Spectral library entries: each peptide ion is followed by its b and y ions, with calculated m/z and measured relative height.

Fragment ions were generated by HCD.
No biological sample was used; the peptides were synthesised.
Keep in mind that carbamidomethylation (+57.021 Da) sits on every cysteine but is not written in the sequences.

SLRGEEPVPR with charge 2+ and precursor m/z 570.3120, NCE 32
175.119, 21 "y(1)"
201.123, 13 "b(2)"
272.172, 25 "y(2)"
336.669, 2 "b(6)^2"
357.224, 15 "b(3)"
371.240, 1 "y(3)"
385.196, 15 "b(7)^2"
434.730, 1 "b(8)^2"
468.293, 100 "y(4)"
470.254, 7 "y(8)^2"
526.796, 2 "y(9)^2"
543.289, 20 "b(5)"
597.336, 22 "y(5)"
672.331, 72 "b(6)"
769.384, 3 "b(7)"
783.400, 39 "y(7)"
868.452, 45 "b(8)"
965.505, 7 "b(9)"

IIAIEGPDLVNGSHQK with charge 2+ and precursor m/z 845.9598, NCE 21
227.175, 18 "b(2)"
298.213, 67 "b(3)"
411.297, 30 "b(4)"
540.339, 28 "b(5)"
597.361, 17 "b(6)"
670.327, 27 "y(6)"
697.357, 47 "y(13)^2"
732.876, 100 "y(14)^2"
1094.559, 36 "y(10)"
1151.580, 71 "y(11)"
1280.623, 66 "y(12)"
1464.744, 25 "y(14)"

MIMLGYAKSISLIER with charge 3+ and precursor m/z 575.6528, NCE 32
175.119, 11 "y(1)"
245.132, 51 "b(2)"
304.162, 3 "y(2)"
376.172, 10 "b(3)"
417.246, 7 "y(3)"
473.290, 8 "y(8)^2"
508.809, 7 "y(9)^2"
530.330, 5 "y(4)"
590.340, 7 "y(10)^2"
617.362, 26 "y(5)"
618.851, 49 "y(11)^2"
675.393, 47 "y(12)^2"
730.446, 12 "y(6)"
740.913, 100 "y(13)^2"
797.455, 22 "y(14)^2"
817.478, 46 "y(7)"
908.473, 4 "b(8)"
945.573, 19 "y(8)"
995.505, 3 "b(9)"
1016.610, 17 "y(9)"
1179.673, 3 "y(10)"
1236.695, 10 "y(11)"
1349.779, 2 "y(12)"

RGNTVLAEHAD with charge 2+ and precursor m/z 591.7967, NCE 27
134.045, 10 "y(1)"
205.082, 3 "y(2)"
342.141, 21 "y(3)"
356.709, 4 "b(7)^2"
471.183, 6 "y(4)"
489.759, 100 "b(9)^2"
525.278, 64 "b(10)^2"
528.289, 4 "b(5)"
542.221, 4 "y(5)"
641.373, 10 "b(6)"
655.305, 3 "y(6)"
712.410, 11 "b(7)"
841.453, 57 "b(8)"

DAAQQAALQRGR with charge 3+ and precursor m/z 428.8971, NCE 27
175.119, 1 "y(1)"
187.071, 25 "b(2)"
194.624, 1 "y(3)^2"
232.140, 1 "y(2)"
258.108, 5 "b(3)"
258.654, 1 "y(4)^2"
315.196, 3 "y(5)^2"
350.714, 6 "y(6)^2"
386.167, 1 "b(4)"
386.233, 19 "y(7)^2"
450.262, 53 "y(8)^2"
514.291, 57 "y(9)^2"
516.300, 1 "y(4)"
549.810, 100 "y(10)^2"
585.329, 2 "y(11)^2"
629.384, 1 "y(5)"
700.421, 1 "y(6)"
771.458, 1 "y(7)"
899.517, 1 "y(8)"

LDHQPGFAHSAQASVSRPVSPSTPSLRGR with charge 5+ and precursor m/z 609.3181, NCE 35
130.085, 5 "y(3)^3"
175.119, 15 "y(1)"
229.118, 4 "b(2)"
232.140, 3 "y(2)"
343.209, 13 "y(6)^2"
366.177, 42 "b(3)"
393.733, 2 "y(7)^2"
418.570, 3 "y(12)^3"
437.249, 3 "y(8)^2"
485.775, 12 "y(9)^2"
494.236, 33 "b(4)"
502.241, 7 "b(9)^2"
529.291, 12 "y(10)^2"
561.648, 15 "y(16)^3"
578.825, 4 "y(11)^2"
581.275, 6 "b(11)^2"
585.327, 22 "y(17)^3"
591.289, 6 "b(5)"
627.352, 38 "y(12)^2"
628.013, 36 "y(18)^3"
648.310, 4 "b(6)"
651.692, 48 "y(19)^3"
680.703, 100 "y(20)^3"
685.410, 8 "y(6)"
726.389, 23 "y(21)^3"
750.068, 8 "y(22)^3"
795.378, 4 "b(7)"
817.390, 5 "b(16)^2"
818.098, 6 "y(24)^3"
841.968, 5 "y(16)^2"
850.449, 10 "y(25)^3"
866.416, 14 "b(8)"
877.487, 8 "y(17)^2"
977.035, 4 "y(19)^2"
1020.551, 6 "y(20)^2"

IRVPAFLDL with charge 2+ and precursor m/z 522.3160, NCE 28
132.102, 23 "y(1)"
247.129, 60 "y(2)"
269.179, 1 "b(5)^2"
270.192, 5 "b(2)"
342.713, 7 "b(6)^2"
360.213, 4 "y(3)"
369.261, 7 "b(3)"
399.255, 10 "b(7)^2"
456.769, 5 "b(8)^2"
466.314, 1 "b(4)"
507.281, 1 "y(4)"
537.351, 33 "b(5)"
675.371, 2 "y(6)"
684.419, 100 "b(6)"
774.440, 1 "y(7)"
797.503, 77 "b(7)"
912.530, 59 "b(8)"
930.541, 1 "y(8)"

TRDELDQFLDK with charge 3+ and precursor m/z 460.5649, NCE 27
147.113, 14 "y(1)"
251.616, 8 "b(4)^2"
258.156, 5 "b(2)"
261.650, 3 "y(4)^2"
262.140, 36 "y(2)"
308.158, 5 "b(5)^2"
325.679, 3 "y(5)^2"
365.672, 19 "b(6)^2"
373.183, 9 "b(3)"
375.224, 43 "y(3)"
383.193, 3 "y(6)^2"
429.701, 4 "b(7)^2"
502.226, 100 "b(4)"
503.235, 15 "b(8)^2"
522.292, 55 "y(4)"
615.310, 44 "b(5)"
650.351, 23 "y(5)"
730.337, 48 "b(6)"
765.378, 37 "y(6)"
858.395, 19 "b(7)"
878.462, 1 "y(7)"
1005.464, 4 "b(8)"

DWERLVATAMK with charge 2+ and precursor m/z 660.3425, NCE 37
147.113, 100 "y(1)"
278.153, 59 "y(2)"
302.114, 18 "b(2)"
349.190, 16 "y(3)"
350.674, 4 "b(5)^2"
400.208, 7 "b(6)^2"
431.156, 4 "b(3)"
435.727, 5 "b(7)^2"
445.268, 5 "y(8)^2"
450.238, 10 "y(4)"
486.251, 5 "b(8)^2"
521.275, 12 "y(5)"
587.257, 22 "b(4)"
602.829, 16 "y(10)^2"
620.344, 5 "y(6)"
700.341, 29 "b(5)"
733.428, 6 "y(7)"
799.410, 29 "b(6)"
870.447, 44 "b(7)"
889.529, 3 "y(8)"
971.495, 55 "b(8)"
1018.571, 4 "y(9)"
1042.532, 86 "b(9)"
1173.572, 28 "b(10)"

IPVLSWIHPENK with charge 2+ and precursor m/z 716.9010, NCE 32
147.113, 6 "y(1)"
211.144, 47 "b(2)"
261.156, 30 "y(2)"
310.213, 58 "b(3)"
390.198, 7 "y(3)"
423.297, 11 "b(4)"
462.240, 1 "y(7)^2"
487.251, 100 "y(4)"
505.756, 3 "y(8)^2"
510.329, 4 "b(5)"
562.298, 11 "y(9)^2"
611.833, 7 "y(10)^2"
624.310, 32 "y(5)"
643.848, 1 "b(11)^2"
660.359, 58 "y(11)^2"
696.408, 13 "b(6)"
737.394, 20 "y(6)"
809.492, 5 "b(7)"
923.473, 21 "y(7)"
946.551, 6 "b(8)"
1010.505, 63 "y(8)"
1123.589, 59 "y(9)"
1172.646, 2 "b(10)"
1222.658, 28 "y(10)"
1319.711, 13 "y(11)"

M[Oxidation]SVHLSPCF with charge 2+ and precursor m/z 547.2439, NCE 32
166.086, 54 "y(1)"
235.075, 6 "b(2)"
292.647, 2 "b(5)^2"
326.117, 32 "y(2)"
334.143, 6 "b(3)"
336.163, 17 "b(6)^2"
384.689, 19 "b(7)^2"
423.170, 41 "y(3)"
464.704, 2 "b(8)^2"
471.202, 29 "b(4)"
510.202, 4 "y(4)"
584.286, 27 "b(5)"
671.318, 100 "b(6)"
760.345, 1 "y(6)"
768.371, 6 "b(7)"
928.402, 15 "b(8)"
946.445, 1 "y(8)"

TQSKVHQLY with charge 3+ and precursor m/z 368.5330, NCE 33
182.081, 100 "y(1)"
230.114, 40 "b(2)"
295.165, 10 "y(2)"
317.146, 3 "b(3)"
341.188, 6 "b(6)^2"
394.227, 3 "y(6)^2"
405.217, 17 "b(7)^2"
437.743, 3 "y(7)^2"
544.309, 11 "b(5)"
560.283, 5 "y(4)"
659.351, 4 "y(5)"
681.368, 23 "b(6)"
809.426, 3 "b(7)"

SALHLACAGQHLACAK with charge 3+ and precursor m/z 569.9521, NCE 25
147.113, 9 "y(1)"
159.076, 11 "b(2)"
218.150, 5 "y(2)"
272.160, 6 "b(3)"
350.184, 23 "y(6)^2"
377.189, 3 "b(7)^2"
378.181, 5 "y(3)"
409.219, 35 "b(4)"
412.708, 5 "b(8)^2"
414.213, 1 "y(7)^2"
441.219, 2 "b(9)^2"
442.724, 7 "y(8)^2"
449.218, 20 "y(4)"
478.243, 6 "y(9)^2"
505.248, 3 "b(10)^2"
522.303, 25 "b(5)"
558.258, 26 "y(10)^2"
562.302, 26 "y(5)"
573.777, 31 "b(11)^2"
593.341, 9 "b(6)"
593.776, 91 "y(11)^2"
630.319, 13 "b(12)^2"
650.318, 100 "y(12)^2"
665.838, 10 "b(13)^2"
699.361, 22 "y(6)"
718.848, 75 "y(13)^2"
745.853, 9 "b(14)^2"
753.371, 4 "b(7)"
775.390, 15 "y(14)^2"
781.372, 11 "b(15)^2"
824.408, 4 "b(8)"
827.419, 2 "y(7)"
881.430, 5 "b(9)"
884.441, 6 "y(8)"
955.478, 3 "y(9)"
1009.488, 10 "b(10)"
1115.508, 1 "y(10)"
1186.546, 3 "y(11)"
1299.630, 1 "y(12)"